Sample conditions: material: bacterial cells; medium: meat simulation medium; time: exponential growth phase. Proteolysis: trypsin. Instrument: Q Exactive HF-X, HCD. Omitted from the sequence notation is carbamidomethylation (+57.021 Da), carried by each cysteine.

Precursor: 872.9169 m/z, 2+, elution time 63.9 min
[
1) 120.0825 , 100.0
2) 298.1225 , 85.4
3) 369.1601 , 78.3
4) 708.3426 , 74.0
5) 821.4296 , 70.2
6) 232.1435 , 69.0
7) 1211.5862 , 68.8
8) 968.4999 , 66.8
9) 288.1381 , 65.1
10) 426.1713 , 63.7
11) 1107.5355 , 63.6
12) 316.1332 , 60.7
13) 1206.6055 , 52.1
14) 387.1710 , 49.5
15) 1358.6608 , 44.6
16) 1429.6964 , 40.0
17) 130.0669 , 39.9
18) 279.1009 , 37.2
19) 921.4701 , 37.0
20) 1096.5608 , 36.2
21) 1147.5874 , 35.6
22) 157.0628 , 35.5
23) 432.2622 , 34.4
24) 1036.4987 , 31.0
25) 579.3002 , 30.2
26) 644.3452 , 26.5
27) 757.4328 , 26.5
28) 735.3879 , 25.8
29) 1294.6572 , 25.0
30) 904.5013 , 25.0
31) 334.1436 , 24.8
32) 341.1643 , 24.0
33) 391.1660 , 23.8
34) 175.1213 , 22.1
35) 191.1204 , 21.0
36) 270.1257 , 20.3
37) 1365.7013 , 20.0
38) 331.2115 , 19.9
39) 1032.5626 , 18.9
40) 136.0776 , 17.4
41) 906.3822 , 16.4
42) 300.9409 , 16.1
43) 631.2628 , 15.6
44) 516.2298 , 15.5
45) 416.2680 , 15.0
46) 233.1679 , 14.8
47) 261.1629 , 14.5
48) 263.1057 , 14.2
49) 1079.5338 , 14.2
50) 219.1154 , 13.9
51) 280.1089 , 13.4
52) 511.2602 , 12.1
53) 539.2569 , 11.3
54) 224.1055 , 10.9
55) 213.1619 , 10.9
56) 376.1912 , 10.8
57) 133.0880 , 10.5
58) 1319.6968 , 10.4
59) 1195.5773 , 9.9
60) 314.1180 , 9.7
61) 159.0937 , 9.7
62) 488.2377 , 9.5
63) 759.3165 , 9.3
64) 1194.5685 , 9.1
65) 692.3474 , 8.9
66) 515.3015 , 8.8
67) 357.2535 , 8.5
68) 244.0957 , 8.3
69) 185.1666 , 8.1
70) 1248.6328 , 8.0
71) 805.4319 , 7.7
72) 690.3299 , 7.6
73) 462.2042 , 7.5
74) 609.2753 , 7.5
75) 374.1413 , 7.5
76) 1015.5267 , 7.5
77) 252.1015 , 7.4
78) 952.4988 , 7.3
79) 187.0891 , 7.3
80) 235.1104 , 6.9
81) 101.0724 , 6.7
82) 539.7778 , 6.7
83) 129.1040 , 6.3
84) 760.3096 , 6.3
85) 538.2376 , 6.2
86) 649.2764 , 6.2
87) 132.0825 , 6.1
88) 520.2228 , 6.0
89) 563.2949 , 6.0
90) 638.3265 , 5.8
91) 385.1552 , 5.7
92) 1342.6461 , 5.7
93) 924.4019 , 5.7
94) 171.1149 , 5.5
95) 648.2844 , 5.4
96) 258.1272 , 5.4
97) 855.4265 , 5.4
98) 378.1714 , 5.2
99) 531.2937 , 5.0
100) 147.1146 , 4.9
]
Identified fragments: 175.1213 is y1+ +R; 232.1435 is y2+ +G; 331.2115 is y3+ +V; 432.2622 is y4+ +T; 579.3002 is y5+ +M[Oxidation]; 708.3426 is y6+ +E; 821.4296 is y7+ +I; 968.4999 is y8+ +F; 1096.5608 is y9+ +Q; 1211.5862 is y10+ +D; 1358.6608 is y11+ +F; 1429.6964 is y12+ +A; 316.1332 is b2+ +EW; 387.1710 is b3+ +A; 649.2764 is b5+ +FD; 924.4019 is b7+ +QF; 515.3015 is y5-CH4SO+; 644.3452 is y6-CH4SO+; 690.3299 is y6-H2O+; 757.4328 is y7-CH4SO+; 904.5013 is y8-CH4SO+; 1032.5626 is y9-CH4SO+; 1079.5338 is y9-NH3+; 539.7778 is y9-H2O++; 1147.5874 is y10-CH4SO+; 1194.5685 is y10-NH3+; 1294.6572 is y11-CH4SO+; 1365.7013 is y12-CH4SO+; 298.1225 is b2-H2O+; 369.1601 is b3-H2O+; 516.2298 is b4-H2O+; 631.2628 is b5-H2O+; 759.3165 is b6-H2O+; 760.3096 is b6-NH3+; 906.3822 is b7-H2O+; 288.1381 is a2+; 191.1204 is int AF-CO; 219.1154 is int AF; 233.1679 is int FI-CO; 235.1104 is int FD-CO; 244.0957 is int DQ; 258.1272 is int WA; 261.1629 is int FI; 263.1057 is int FD; 334.1436 is int AFD; 391.1660 is int FDQ; 462.2042 is int AFDQ; 520.2228 is int WAFD; 538.2376 is int FDQF; 101.0724 is Q immonium; 120.0825 is F immonium; 159.0937 is W immonium; 1195.5773 is y10-NH3+ isotope
Proposed sequence: EWAFDQFIEM[Oxidation]TVGR
Est. probability: 99%
Alternative assignments: n/a
PTMs: oxidation on M10
Elemental formula: C79H113N19O24S
Theoretical neutral mass: 1743.7927 Da
Precursor mass error: +15.2 ppm
Share of listed intensity explained: 67%
Cleavages seen: 12 of 13
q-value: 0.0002
Source protein: Peptidoglycan binding domain protein (BN424_mp0035, A0A1Z5AWZ2)
Protein's organism: Carnobacterium maltaromaticum
Observed mass: 1743.819 Da
Another precursor seems to contribute: YDFIVADWGFDQLR (2+, m/z 872.93): 279.1009 is b2+; 416.2680 is y3+; 426.1713 is b3+; 531.2937 is y4+; 539.2569 is b4+; 638.3265 is b5+; 735.3879 is y6+; 921.4701 is y7+; 1036.4987 is y8+; 1107.5355 is y9+; 1206.6055 is y10+; 1319.6968 is y11+